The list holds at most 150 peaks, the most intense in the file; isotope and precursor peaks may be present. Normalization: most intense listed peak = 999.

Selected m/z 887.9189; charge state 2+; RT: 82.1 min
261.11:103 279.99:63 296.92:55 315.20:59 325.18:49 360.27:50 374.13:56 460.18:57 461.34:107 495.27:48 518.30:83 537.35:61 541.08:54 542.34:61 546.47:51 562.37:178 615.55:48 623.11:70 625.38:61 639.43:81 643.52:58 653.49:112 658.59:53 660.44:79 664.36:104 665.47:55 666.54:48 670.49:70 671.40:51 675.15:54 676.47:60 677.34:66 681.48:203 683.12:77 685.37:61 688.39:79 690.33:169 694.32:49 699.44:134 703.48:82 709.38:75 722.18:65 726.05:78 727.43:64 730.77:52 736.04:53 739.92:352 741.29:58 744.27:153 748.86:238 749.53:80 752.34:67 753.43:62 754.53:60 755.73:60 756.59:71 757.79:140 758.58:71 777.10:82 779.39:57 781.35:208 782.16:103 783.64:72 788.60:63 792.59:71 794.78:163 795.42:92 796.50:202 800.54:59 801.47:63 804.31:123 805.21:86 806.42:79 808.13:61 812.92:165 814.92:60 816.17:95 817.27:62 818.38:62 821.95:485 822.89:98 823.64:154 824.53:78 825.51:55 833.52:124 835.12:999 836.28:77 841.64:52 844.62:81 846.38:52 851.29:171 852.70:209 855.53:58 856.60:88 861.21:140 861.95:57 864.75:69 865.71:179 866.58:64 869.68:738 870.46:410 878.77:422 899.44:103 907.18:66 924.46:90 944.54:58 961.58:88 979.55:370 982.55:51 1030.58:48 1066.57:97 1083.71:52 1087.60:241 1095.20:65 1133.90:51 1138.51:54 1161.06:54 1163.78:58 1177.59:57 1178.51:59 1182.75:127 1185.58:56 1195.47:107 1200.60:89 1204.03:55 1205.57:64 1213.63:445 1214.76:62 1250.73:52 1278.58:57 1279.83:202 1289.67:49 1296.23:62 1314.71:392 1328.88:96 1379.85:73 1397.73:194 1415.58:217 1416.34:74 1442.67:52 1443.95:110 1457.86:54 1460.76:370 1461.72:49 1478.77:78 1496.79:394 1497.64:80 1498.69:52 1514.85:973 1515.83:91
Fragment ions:
- 261.11: y2
- 315.20: b2
- 360.27: y3
- 461.34: y4
- 562.37: y5
- 660.44: a5
- 670.49: b5-H2O
- 688.39: b5
- 709.38: y6
- 796.50: y7
- 821.95: b13^2+
- 833.52: b6-H2O
- 878.77: precursor-H2O^2+
- 924.46: y8
- 961.58: b7-H2O
- 979.55: b7
- 1066.57: b8
- 1087.60: y9
- 1213.63: b9
- 1214.76: b9 isotope
- 1314.71: b10
- 1397.73: b11-H2O
- 1460.76: y12
- 1461.72: y12 isotope
- 1496.79: b12-H2O
- 1497.64: b12-H2O isotope
- 1514.85: b12
- 1515.83: b12 isotope
First choice: (cam)-EKPEFYQSFTTVQN [0.70]
Observed mass: 1773.823 Da

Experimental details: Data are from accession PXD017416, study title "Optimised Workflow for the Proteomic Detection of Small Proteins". Material from Bacillus subtilis subsp. subtilis str. 168 was analysed. Recorded for this sample: strain: 168 trp+; material: cells; extract: trypsin digest; method: LTQ Orbitrap Elite, CID. Proteins were proteolysed with trypsin. The spectra were recorded with CID fragmentation. The fragment scans are low resolution (about ±0.5 m/z).